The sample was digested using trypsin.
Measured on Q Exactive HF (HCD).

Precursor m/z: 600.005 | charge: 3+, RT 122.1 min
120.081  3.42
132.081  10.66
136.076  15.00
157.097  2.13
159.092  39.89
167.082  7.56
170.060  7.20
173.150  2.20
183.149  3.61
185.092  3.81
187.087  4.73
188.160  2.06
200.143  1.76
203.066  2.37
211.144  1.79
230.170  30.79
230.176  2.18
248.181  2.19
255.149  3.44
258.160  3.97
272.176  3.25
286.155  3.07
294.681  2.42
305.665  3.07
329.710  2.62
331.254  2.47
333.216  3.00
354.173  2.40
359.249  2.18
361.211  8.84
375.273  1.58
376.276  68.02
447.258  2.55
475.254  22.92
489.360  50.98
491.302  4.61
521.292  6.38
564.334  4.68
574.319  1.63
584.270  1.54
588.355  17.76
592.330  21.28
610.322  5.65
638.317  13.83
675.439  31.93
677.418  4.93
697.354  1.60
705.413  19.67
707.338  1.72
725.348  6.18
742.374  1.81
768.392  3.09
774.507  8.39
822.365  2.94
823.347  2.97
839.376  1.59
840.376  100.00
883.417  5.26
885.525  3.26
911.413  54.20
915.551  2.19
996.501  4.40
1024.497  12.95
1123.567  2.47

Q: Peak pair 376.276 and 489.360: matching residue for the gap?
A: The observed gap, 113.084, agrees with the residue mass of leucine or isoleucine (L/I), 113.084.

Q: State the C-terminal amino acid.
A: Lysine, i.e. K.

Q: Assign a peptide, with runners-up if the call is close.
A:
1) (tmt)-MNYSDAIVWLK(tmt) (99%)

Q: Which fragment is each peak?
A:
immonium Y	136.076
immonium W	159.092
int(SD)	203.066
cleaved tag	230.170
int(VW-28)	258.160
int(VW)	286.155
y3-17^2+	329.710
a1	333.216
y1-17	359.249
b1	361.211
y1	376.276
a2	447.258
b2	475.254
y2	489.360
a3	610.322
b3	638.317
y3	675.439
a4	697.354
b4-18	707.338
b4	725.348
y4	774.507
b5-18	822.365
b5-17	823.347
b5	840.376
a6	883.417
b6	911.413
a7	996.501
b7	1024.497
b8	1123.567
Further peaks fit a co-eluting peptide: (tmt)-FGSAIPIPSLPDK(tmt), 3+, precursor 600.69. Ions: y2 491.302, b3 521.292, y3 588.355, b4 592.330, b5 705.413, y6 885.525, b7 915.551